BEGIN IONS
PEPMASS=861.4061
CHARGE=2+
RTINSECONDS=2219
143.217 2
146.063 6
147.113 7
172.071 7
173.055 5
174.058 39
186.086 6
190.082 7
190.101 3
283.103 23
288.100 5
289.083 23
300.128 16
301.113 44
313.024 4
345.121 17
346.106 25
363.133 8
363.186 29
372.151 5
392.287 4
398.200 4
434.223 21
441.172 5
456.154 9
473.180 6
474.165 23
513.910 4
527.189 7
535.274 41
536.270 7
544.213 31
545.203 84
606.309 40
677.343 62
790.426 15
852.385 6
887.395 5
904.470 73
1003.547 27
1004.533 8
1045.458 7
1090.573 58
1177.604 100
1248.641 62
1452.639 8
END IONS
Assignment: [Carbamyl]-MNGQASSVNIAATASEK (prob. 0.99)
Modifications: carbamylation on the N-terminus
Molecular formula: C68H116N22O28S
Monoisotopic mass: 1720.8050 Da
Share of listed intensity explained: 57%
Organism: Homo sapiens
Peaks accounted for: [(147.113, "y1+"), (172.071, "int NG"), (186.086, "int GQ"), (300.128, "int NGQ"), (363.186, "y3+"), (434.223, "y4+"), (535.274, "y5+"), (606.309, "y6+"), (677.343, "y7+"), (790.426, "y8+"), (904.470, "y9+"), (1003.547, "y10+"), (1045.458, "b10+"), (1090.573, "y11+"), (1177.604, "y12+"), (1248.641, "y13+")]

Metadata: The sample was sourced from Homo sapiens. The data were collected using HCD fragmentation.